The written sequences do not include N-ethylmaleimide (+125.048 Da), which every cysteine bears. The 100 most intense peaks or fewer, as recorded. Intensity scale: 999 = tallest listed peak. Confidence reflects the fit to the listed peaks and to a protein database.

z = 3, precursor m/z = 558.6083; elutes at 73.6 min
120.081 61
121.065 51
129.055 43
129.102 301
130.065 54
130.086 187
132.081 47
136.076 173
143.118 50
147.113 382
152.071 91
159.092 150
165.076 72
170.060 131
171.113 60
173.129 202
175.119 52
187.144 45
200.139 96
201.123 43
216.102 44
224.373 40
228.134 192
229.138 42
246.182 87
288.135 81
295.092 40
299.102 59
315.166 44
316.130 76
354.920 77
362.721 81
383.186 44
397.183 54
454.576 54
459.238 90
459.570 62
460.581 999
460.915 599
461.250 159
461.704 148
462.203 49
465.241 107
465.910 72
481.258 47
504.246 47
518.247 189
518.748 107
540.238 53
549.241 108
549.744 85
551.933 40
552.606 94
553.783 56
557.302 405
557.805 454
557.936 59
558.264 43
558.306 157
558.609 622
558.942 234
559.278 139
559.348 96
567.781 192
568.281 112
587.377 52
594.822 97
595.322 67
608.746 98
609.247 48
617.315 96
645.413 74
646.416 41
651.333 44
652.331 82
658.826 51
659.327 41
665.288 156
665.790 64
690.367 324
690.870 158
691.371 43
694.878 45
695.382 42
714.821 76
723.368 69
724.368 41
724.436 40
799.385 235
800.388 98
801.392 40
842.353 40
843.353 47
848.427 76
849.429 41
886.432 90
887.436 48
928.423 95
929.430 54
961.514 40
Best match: unknown
Measured neutral mass: 1672.803 Da

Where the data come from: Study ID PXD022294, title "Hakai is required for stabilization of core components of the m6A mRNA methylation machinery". Sample species: Drosophila melanogaster. Recorded for this sample: strain: S2R+; material: cells; genotype: control knockdown (lacZ dsRNA). The digest was prepared with trypsin. Instrument and fragmentation method: Q Exactive Plus, HCD.